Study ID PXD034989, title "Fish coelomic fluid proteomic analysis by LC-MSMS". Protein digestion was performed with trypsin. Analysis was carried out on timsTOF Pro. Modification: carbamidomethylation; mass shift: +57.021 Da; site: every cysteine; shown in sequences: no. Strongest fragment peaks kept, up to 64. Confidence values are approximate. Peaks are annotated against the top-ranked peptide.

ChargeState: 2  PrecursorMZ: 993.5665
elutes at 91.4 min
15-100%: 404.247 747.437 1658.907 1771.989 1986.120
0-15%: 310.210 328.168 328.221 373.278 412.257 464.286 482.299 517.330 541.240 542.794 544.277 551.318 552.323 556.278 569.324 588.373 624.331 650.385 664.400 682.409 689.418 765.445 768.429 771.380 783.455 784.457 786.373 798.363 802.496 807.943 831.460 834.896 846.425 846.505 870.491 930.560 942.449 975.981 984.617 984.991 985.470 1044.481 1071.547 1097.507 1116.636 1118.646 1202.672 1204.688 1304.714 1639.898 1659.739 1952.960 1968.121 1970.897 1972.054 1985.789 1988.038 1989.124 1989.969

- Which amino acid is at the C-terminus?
  K (lysine).

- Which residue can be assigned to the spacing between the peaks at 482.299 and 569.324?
  That is a gap of 87.025, so it matches serine (S) (residue mass 87.032).

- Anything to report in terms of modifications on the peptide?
  Negative.

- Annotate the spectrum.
  404.247 -> y4, 517.330 -> y5, 588.373 -> y6, 689.418 -> y7, 802.496 -> y8, 930.560 -> y9, 1116.636 -> y10, 1304.714 -> y12, 1658.907 -> y16, 1771.989 -> y17, 328.221 -> b3, 482.299 -> b5, 569.324 -> b6, 682.409 -> b7, 783.455 -> b8, 870.491 -> b9, 1639.898 -> b16, 310.210 -> b3-H2O, 464.286 -> b5-H2O, 551.318 -> b6-H2O, 664.400 -> b7-H2O, 765.445 -> b8-H2O, 1986.120 -> p

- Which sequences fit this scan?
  {"ITLPGSITSWQITAIGLSK": "99%"}

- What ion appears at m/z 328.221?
  The signal at m/z 328.221 is annotated b3: the first 3 residues (ITL), charge 1+.

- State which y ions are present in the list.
  y4, y5, y6, y7, y8, y9, y10, y12, y16 and y17.

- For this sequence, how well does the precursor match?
  The calculated m/z equals 993.5671; accordingly, the error equals -0.6 ppm.

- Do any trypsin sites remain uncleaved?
  Count: 0.